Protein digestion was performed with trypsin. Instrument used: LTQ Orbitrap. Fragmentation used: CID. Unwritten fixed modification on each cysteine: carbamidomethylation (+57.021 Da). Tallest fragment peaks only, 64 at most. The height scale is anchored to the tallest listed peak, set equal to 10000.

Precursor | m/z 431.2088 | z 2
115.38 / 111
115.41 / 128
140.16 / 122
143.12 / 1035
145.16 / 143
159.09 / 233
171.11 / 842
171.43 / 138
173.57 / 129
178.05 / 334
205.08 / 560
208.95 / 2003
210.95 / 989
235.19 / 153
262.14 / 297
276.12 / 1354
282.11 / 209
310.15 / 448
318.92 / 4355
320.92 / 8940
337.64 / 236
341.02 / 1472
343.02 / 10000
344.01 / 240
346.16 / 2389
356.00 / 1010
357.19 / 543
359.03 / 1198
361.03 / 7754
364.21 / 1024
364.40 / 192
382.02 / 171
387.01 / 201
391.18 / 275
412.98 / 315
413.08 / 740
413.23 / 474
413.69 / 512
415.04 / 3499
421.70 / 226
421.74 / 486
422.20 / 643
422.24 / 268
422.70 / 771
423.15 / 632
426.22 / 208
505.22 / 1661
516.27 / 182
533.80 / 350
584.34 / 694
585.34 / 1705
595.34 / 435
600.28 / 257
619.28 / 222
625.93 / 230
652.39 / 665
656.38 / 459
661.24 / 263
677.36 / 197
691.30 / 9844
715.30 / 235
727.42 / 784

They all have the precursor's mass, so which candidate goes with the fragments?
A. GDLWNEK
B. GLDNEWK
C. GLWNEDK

GLWNEDK (C). Count of matched b and y ions: 1 for A, 4 for B and 9 for C.

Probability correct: 0.90
Peak labels:
a2: 143.12
immonium W: 159.09
b2: 171.11
y2: 262.14
y5-NH3^2: 337.64
y5^2: 346.16
b3: 357.19
y3: 391.18
precursor-H2O^2: 422.20
precursor-NH3^2: 422.70
y4: 505.22
b5: 600.28
y5: 691.30
b6: 715.30